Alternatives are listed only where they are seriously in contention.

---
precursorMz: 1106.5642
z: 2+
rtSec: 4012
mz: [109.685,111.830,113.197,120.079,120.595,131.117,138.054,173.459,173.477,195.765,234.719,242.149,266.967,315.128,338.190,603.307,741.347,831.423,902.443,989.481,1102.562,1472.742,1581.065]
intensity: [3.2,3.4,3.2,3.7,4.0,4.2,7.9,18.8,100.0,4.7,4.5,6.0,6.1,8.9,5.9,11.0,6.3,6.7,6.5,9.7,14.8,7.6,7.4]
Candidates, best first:
1. LQGEQALNQQLSAEVEQAQK, probability 90%
PTMs: none
Molecular formula: C92H154N28O35
Monoisotopic mass: 2211.1131 Da
Error: +0.3 ppm
Precursor neutral mass: 2211.114 Da
Peak assignments:
242.149: b2
315.128: QGE internal
603.307: y5
831.423: y7
902.443: y8
989.481: y9
1102.562: y10
1472.742: y13

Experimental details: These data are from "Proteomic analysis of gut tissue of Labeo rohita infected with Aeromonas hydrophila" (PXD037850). Origin (species): Labeo rohita. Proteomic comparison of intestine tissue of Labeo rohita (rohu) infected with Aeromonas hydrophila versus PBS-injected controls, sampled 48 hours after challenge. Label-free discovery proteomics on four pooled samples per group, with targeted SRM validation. Proteolysis: trypsin. MS2 spectra: HCD, acquired on Orbitrap Fusion.